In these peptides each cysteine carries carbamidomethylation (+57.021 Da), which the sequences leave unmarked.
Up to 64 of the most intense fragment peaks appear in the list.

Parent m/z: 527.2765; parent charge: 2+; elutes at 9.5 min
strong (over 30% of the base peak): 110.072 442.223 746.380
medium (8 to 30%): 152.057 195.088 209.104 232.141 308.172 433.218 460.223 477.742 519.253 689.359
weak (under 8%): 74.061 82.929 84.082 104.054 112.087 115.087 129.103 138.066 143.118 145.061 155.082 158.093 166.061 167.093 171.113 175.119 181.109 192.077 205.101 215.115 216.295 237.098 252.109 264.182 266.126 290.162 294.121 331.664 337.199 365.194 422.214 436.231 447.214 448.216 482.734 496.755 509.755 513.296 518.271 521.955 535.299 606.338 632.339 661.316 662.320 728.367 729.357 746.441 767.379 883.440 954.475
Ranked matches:
#1 VAHGGLASEGR (99%)
Modified residues: none; Theoretical neutral mass: 1052.5363 Da; Precursor mass error: +2.0 ppm; Matched intensity: 83%; Backbone bonds with an ion: 9 of 10; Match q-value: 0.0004; Source protein: Uncharacterized protein (NITINOP_3198, A0A0S4KY45); Protein's organism: Candidatus Nitrospira; Neutral mass: 1052.538 Da
Fragment annotation:
110.07 imm. H
112.09 imm. R-17
143.12 a2
158.09 y1-17
167.09 internal HG-28
171.11 b2
175.12 y1
181.11 internal AH-28
195.09 internal HG
209.10 internal AH
215.12 y2-17
232.14 y2
252.11 internal HGG
266.13 internal AHG
290.16 b3-18
308.17 b3
337.20 a4
365.19 b4
422.21 b5
433.22 y9-18(2+)
442.22 y9(2+)
448.22 y4
477.74 y10(2+)
518.27 prec-18(2+)
519.25 y5
535.30 b6
606.34 b7
632.34 y6
689.36 y7
728.37 y8-18
729.36 y8-17
746.38 y8
883.44 y9
954.48 y10

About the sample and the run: Species sampled: Candidatus Nitrospira inopinata. Proteomics of the comammox bacterium Nitrospira inopinata grown on guanidine or ammonium as sole substrate. The design compares protein expression between the two substrate treatments, with replicate cultures. Proteolysis: trypsin. Instrument: Q Exactive HF (fragmentation by HCD).